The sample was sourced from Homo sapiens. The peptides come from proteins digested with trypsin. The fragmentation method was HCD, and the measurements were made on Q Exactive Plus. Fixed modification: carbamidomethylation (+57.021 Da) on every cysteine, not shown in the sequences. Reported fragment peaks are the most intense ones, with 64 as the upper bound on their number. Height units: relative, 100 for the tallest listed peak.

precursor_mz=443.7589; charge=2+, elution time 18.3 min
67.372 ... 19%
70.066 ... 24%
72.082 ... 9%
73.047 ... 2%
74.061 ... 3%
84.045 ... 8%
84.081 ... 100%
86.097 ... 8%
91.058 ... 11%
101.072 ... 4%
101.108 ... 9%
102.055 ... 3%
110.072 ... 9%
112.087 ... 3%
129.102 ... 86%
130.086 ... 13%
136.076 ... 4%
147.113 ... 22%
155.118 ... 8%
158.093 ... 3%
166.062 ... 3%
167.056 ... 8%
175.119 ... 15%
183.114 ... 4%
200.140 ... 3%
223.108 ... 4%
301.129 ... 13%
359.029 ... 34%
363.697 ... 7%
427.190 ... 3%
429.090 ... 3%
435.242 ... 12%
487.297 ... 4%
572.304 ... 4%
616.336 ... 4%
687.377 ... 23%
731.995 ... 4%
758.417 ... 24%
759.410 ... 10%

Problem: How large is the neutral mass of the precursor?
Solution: The expression (m/z − 1.00728) × 2 evaluates to 885.503 Da.

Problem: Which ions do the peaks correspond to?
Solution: 175.12 y1+ +R | 487.30 y4+ +LQA | 616.34 y5+ +E | 687.38 y6+ +A | 758.42 y7+ +A | 200.14 b2+ +KA | 158.09 y1-NH3+ | 183.11 b2-NH3+ | 101.11 a1+ | 435.24 prec-NH3++ | 84.05 imm(E-H2O) | 84.08 imm(K-NH3) | 86.10 imm(L/I) | 101.07 imm(Q) | 102.06 imm(E) | 112.09 imm(R-NH3)

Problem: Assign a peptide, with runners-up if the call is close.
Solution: KAAELQAR (confident)

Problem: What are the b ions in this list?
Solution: b2.

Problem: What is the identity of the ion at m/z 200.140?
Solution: m/z 200.140 is identified as b2+, representing the first 2 residues (KA), charge 1+.

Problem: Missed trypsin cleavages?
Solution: Yes, 1: after K1.